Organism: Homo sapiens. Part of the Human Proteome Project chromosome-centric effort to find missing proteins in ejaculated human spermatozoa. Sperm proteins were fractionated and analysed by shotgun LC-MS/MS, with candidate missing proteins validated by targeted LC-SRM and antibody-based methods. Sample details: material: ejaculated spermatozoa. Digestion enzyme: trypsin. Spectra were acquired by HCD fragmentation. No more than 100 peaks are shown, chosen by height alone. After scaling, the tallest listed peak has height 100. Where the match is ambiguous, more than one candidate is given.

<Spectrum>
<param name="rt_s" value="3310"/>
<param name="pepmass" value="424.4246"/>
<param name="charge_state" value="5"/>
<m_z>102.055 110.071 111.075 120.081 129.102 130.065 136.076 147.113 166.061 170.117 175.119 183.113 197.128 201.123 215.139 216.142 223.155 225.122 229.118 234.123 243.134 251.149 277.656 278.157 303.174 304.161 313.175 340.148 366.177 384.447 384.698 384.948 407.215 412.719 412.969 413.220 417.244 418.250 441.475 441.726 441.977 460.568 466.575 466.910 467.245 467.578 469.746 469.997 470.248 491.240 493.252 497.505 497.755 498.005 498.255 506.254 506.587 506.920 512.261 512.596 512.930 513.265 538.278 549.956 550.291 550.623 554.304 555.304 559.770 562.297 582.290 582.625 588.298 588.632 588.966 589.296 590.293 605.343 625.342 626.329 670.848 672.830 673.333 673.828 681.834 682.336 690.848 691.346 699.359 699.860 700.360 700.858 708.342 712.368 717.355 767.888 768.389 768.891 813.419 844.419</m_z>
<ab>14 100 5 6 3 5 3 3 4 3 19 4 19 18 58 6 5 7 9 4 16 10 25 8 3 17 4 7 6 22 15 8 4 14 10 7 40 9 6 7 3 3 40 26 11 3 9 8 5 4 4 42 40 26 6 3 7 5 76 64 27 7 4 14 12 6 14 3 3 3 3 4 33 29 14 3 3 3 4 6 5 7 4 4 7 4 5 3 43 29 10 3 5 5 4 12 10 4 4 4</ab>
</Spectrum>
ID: LELDLHGLREETSAHIER (confident, 99%)
Modifications: none | Formula: C90H148N28O31 | Calculated mass: 2117.0865 Da | Mass error: +0.0 ppm | Matched intensity: 70% | Bond coverage: 13 of 17 | From protein: Polyamine-modulated factor 1-binding protein 1 (PMFBP1, Q8TBY8) | Protein positions: 353-370 | Organism: Homo sapiens | Order not shown by the fragments: L1-E2, L8-E11
Identified fragments:
102.06 E immonium
110.07 H immonium
111.08 H immonium isotope
175.12 y1
201.12 LD-CO internal
215.14 a2
216.14 a2 isotope
223.16 LH-CO internal
225.12 b2-H2O
229.12 LD internal
243.13 b2
251.15 LH internal
277.66 y4++
278.16 y4++ isotope
304.16 y2
313.18 y5++
366.18 DLH internal
407.22 y7++
417.24 y3
418.25 y3 isotope
466.58 y12+++
466.91 y12+++ isotope
467.25 y12+++ 2nd isotope
467.58 y12+++ 3rd isotope
512.26 y13+++
512.60 y13+++ isotope
512.93 y13+++ 2nd isotope
513.27 y13+++ 3rd isotope
549.96 y14+++
550.29 y14+++ isotope
550.62 y14+++ 2nd isotope
554.30 y4
555.30 y4 isotope
588.30 y15+++
588.63 y15+++ isotope
588.97 y15+++ 2nd isotope
589.30 y15+++ 3rd isotope
625.34 y5
670.85 y11++
690.85 y12-NH3++
691.35 y12-NH3++ isotope
699.36 y12++
699.86 y12++ isotope
700.36 y12++ 2nd isotope
700.86 y12++ 3rd isotope
712.37 y6
767.89 y13++
768.39 y13++ isotope
768.89 y13++ 2nd isotope
813.42 y7